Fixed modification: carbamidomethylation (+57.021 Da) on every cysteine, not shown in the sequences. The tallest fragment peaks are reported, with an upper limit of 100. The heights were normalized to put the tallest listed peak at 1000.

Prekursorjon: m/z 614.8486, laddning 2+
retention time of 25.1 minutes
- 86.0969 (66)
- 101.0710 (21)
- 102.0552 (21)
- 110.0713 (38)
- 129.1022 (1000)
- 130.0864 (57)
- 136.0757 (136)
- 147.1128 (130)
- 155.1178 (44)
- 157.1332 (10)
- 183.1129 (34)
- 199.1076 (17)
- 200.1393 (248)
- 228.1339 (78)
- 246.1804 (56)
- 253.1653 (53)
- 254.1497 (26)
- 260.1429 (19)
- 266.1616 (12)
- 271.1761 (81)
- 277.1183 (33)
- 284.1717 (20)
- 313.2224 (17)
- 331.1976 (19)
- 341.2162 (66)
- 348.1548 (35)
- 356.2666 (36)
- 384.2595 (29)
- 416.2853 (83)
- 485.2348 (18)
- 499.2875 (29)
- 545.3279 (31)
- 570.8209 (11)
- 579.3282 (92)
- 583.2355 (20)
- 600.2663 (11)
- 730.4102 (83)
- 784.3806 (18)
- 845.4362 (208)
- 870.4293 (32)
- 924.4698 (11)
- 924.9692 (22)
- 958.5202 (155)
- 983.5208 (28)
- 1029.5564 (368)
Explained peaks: [(147.1128, "y1 +K"), (246.1804, "y2 +V"), (416.2853, "y4 +GL"), (545.3279, "y5 +E"), (730.4102, "y7 +NA"), (845.4362, "y8 +D"), (958.5202, "y9 +I"), (1029.5564, "y10 +A"), (579.3282, "y11²⁺ +K"), (200.1393, "b2 +AK"), (271.1761, "b3 +A"), (384.2595, "b4 +I"), (499.2875, "b5 +D"), (870.4293, "b9"), (983.5208, "b10 +L"), (129.1022, "y1-H2O"), (130.0864, "y1-NH3"), (570.8209, "y11-NH3²⁺"), (183.1129, "b2-NH3"), (253.1653, "b3-H2O"), (254.1497, "b3-NH3"), (356.2666, "a4"), (313.2224, "int KAI"), (86.0969, "immonium L/I"), (102.0552, "immonium E")]
Match: AKAIDNAEGLVK
Confidence: 99%
Modified residues: none | Molecular formula: C53H93N15O18 | Calculated monoisotopic mass: 1227.6823 Da | Precursor mass error: +0.3 ppm | Explained intensity: 82% | Backbone bonds with an ion: 10 of 11 | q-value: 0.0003 | Observed mass: 1227.683 Da

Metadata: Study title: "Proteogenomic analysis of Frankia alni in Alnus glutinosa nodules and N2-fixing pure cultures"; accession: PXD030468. Digestion was done with trypsin. Instrument of acquisition: Q Exactive HF.